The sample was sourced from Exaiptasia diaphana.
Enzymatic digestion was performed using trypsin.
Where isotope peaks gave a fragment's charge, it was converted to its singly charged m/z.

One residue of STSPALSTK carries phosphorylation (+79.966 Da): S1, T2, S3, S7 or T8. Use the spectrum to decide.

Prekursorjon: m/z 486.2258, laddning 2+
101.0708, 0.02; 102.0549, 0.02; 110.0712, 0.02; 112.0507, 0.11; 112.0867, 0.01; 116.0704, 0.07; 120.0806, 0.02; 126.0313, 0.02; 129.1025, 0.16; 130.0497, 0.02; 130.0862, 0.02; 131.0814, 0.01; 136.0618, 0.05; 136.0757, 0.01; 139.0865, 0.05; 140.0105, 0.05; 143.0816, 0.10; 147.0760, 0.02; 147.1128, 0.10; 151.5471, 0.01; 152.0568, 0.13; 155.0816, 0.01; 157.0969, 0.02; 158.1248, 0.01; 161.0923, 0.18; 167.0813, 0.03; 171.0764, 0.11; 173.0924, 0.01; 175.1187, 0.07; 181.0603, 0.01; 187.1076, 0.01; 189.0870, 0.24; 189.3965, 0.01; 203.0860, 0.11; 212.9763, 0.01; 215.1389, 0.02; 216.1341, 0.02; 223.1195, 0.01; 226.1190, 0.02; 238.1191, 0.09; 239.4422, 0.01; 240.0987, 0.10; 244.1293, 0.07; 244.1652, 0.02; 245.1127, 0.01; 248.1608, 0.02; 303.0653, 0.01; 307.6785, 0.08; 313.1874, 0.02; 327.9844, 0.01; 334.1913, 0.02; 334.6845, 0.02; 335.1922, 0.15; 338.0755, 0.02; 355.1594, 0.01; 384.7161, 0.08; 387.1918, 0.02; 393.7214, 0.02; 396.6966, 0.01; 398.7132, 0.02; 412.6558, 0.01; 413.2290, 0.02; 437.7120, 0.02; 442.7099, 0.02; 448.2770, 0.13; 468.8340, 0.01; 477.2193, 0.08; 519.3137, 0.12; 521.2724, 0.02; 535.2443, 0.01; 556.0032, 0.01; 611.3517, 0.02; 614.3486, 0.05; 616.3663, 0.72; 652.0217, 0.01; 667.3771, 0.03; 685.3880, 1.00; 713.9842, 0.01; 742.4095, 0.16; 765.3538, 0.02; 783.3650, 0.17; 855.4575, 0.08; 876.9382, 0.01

S3 is the site: STS[Phospho]PALSTK. A modification at S3 accounts for b2 at 189.0870 and y7 at 783.3650, whereas one at T2 does not. For b2 at 189.0870, y8(2+) at 442.7099 and y7 at 783.3650, S3 gives a match and placement on S1 gives none. The ion evidence from y3 at 335.1922, y4 at 448.2770 and y6 at 616.3663 matches a modified S3 and not a modification on S7.

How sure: 0.99
Matched peaks: 129.10 y1-18, 130.09 y1-17, 147.11 y1, 161.09 a2, 171.08 b2-18, 189.09 b2, 248.16 y2, 335.19 y3, 338.08 b3-18, 355.16 b4-98, 393.72 y8-98(2+), 442.71 y8(2+), 448.28 y4, 477.22 p-18(2+), 519.31 y5, 616.37 y6, 685.39 y7-98, 765.35 y7-18, 783.37 y7